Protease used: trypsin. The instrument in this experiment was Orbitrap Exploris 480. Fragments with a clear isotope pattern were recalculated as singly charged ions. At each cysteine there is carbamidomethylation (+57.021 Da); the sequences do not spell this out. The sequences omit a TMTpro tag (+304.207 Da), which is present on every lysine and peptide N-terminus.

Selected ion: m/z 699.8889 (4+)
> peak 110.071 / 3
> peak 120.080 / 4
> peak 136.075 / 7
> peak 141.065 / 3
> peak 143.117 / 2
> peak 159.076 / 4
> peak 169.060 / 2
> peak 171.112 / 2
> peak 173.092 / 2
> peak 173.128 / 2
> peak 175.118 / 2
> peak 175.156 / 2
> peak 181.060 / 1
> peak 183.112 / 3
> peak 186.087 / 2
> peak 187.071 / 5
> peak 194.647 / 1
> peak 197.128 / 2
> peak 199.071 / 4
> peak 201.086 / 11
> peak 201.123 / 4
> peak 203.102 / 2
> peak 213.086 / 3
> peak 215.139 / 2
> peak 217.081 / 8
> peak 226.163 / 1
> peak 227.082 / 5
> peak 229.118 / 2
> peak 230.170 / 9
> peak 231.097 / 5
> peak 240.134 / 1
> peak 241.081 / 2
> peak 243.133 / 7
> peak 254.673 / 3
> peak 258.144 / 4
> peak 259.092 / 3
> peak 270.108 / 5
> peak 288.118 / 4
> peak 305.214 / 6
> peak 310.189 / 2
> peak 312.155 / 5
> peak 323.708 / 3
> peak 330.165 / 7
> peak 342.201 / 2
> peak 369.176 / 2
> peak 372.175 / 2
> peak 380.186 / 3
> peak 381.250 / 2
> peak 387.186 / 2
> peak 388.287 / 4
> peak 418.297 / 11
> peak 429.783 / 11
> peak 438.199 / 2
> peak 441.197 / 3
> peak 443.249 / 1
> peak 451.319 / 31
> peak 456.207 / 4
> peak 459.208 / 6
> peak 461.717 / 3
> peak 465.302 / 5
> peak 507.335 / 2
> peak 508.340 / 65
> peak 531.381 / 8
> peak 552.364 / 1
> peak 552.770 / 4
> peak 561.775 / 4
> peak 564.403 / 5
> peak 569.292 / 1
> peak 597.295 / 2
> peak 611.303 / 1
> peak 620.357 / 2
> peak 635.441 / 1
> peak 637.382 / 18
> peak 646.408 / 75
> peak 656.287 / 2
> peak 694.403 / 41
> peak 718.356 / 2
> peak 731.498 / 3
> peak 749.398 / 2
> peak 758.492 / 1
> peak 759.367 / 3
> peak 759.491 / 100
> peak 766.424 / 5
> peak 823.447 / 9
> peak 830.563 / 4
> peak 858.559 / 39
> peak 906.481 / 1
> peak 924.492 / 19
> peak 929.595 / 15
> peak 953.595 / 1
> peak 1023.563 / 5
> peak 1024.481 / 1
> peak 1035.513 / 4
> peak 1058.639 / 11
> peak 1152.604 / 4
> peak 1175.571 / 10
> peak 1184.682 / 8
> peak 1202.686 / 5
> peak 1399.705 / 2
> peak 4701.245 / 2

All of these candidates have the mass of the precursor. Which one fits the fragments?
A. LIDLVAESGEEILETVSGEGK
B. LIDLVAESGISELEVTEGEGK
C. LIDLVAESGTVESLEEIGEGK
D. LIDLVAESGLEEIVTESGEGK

Option B.

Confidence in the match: 0.99
Matched peaks: 143.117: int. VA-CO, 159.076: int. EG-CO, 169.060: int. EG-H2O, 171.112: int. VA, 173.092: int. AE-CO, 173.128: int. IS-CO, 183.112: int. IS-H2O, 187.071: int. EG, 199.071: int. ES-H2O, 201.086: int. AE, 201.123: int. IS, 203.102: int. TE-CO, 213.086: int. TE-H2O, 215.139: int. EL-CO, 217.081: int. ES, 226.163: y1^2+, 229.118: int. ID, 231.097: int. TE, 240.134: int. SGI-H2O, 243.133: int. EL, 254.673: y2^2+, 258.144: int. SGI, 270.108: int. AES-H2O, 288.118: int. AES, 305.214: intact tag, 310.189: y3-H2O^2+, 312.155: int. ISE-H2O, 330.165: int. ISE, 342.201: int. IDL, 372.175: int. ELE, 387.186: int. VAES, 418.297: b1, 443.249: int. ISEL, 451.319: y1, 459.208: int. SELE, 508.340: y2, 531.381: b2, 620.357: y3-NH3, 637.382: y3, 646.408: b3, 694.403: y4, 731.498: a4, 759.491: b4, 823.447: y5, 830.563: a5, 858.559: b5, 906.481: y6-H2O, 924.492: y6, 929.595: b6, 1023.563: y7, 1058.639: b7, 1152.604: y8, 1184.682: b9-H2O, 1202.686: b9